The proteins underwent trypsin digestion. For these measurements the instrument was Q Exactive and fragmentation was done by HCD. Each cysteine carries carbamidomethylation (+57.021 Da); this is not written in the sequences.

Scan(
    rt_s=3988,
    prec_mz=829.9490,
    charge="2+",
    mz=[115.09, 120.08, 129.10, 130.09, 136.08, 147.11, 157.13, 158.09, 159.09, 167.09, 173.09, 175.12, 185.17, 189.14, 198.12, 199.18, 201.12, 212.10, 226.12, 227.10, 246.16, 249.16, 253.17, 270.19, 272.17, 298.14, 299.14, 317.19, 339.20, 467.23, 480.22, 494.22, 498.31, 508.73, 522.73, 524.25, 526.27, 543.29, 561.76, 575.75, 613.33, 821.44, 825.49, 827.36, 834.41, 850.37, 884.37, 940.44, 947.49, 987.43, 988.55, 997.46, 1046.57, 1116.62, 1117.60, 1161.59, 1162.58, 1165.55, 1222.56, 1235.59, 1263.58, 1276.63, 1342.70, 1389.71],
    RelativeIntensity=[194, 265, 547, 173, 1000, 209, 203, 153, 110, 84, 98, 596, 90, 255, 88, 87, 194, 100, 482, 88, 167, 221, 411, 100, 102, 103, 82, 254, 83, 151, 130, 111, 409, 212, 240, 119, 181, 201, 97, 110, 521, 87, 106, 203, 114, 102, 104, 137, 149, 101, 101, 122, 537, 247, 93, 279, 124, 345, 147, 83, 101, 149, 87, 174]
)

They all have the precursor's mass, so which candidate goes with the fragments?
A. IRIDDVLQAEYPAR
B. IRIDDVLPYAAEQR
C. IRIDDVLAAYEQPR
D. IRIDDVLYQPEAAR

Choice D, IRIDDVLYQPEAAR. The b and y ion matches total 12 for A, 11 for B, 12 for C and 17 for D.

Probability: 99%
Fragment ions: 136.08 immonium Y; 175.12 y1; 1046.57 y9; 613.33 b5; 226.12 internal QP; 253.17 b2-NH3; 498.31 b4; 1161.59 y10; 317.19 y3; 1116.62 b9; 543.29 y5; 526.27 y5-NH3; 1389.71 y12; 246.16 y2; 158.09 y1-NH3; 1276.63 y11; 947.49 y8; 834.41 y7; 825.49 b7; 298.14 internal PEA; 988.55 b8; 270.19 b2; 227.10 internal PE; 198.12 internal QP-CO; 1342.70 b11; 821.44 parent-NH3++